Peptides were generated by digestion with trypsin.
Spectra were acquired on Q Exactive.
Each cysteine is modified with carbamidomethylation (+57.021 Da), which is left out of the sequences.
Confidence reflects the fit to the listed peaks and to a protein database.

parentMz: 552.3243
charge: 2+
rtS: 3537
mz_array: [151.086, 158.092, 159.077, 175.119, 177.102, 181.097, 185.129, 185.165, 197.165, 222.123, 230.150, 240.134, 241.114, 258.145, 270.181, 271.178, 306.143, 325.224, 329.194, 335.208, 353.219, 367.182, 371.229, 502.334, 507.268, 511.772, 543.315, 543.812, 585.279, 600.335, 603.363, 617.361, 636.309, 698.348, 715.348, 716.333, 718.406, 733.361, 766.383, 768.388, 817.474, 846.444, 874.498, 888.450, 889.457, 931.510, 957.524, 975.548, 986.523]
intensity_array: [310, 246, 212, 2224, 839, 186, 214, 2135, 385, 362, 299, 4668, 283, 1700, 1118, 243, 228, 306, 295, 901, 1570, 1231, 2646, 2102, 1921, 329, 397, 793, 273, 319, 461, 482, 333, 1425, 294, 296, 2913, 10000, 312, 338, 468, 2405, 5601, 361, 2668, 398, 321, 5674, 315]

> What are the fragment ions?
y9 = 975.548; y8 = 874.498; y6 = 718.406; y1 = 175.119; y4 = 502.334; p-NH3(2+) = 543.812; y5 = 617.361; y7 = 817.474; p-H2O(2+) = 543.315; y5-NH3 = 600.335; b2 = 230.150; y1-NH3 = 158.092; y2-NH3 = 271.178

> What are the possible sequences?
KTGVTDTILR
How sure: 99%
Likely interfering peptide: EKLPEGFQR (2+), giving b2 = 258.145; b3 = 371.229; y4 = 507.268; y5 = 636.309; y6 = 733.361; y7 = 846.444